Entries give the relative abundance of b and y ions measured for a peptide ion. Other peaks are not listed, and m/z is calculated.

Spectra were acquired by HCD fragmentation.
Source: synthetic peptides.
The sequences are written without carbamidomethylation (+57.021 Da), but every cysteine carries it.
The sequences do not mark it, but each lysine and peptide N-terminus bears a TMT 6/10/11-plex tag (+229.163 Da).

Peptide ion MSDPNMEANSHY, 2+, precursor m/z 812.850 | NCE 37
319.1401/24 = y2
361.2107/10 = b1
406.1721/6 = y3
448.2427/8 = b2
520.2150/2 = y4
563.2697/100 = b3
591.2521/3 = y5
660.3224/6 = b4
774.3654/57 = b5
905.4058/16 = b6
1034.4485/28 = b7
1062.4309/3 = y9
1105.4856/12 = b8
1219.5284/13 = b9
1306.5605/6 = b10

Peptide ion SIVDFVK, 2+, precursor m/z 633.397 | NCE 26
317.2022/20 = b1
376.2757/31 = y1
430.2863/31 = b2
475.3441/11 = y2
529.3547/25 = b3
622.4125/90 = y3
644.3817/100 = b4
737.4395/33 = y4
791.4501/18 = b5
836.5079/30 = y5
890.5185/21 = b6
949.5920/17 = y6

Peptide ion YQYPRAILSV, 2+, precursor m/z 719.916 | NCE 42
118.0863/6 = y1
205.1183/23 = y2
318.2024/2 = y3
393.2336/38 = b1
469.2583/45 = b5²⁺
504.7769/12 = b6²⁺
521.2921/85 = b2
561.3189/17 = b7²⁺
617.8609/10 = b8²⁺
658.4246/2 = y6
661.3770/8 = b9²⁺
684.3555/100 = b3
755.4774/21 = y7
781.4082/4 = b4
918.5407/12 = y8
937.5093/3 = b5
1008.5464/2 = b6
1046.5994/15 = y9
1121.6305/2 = b7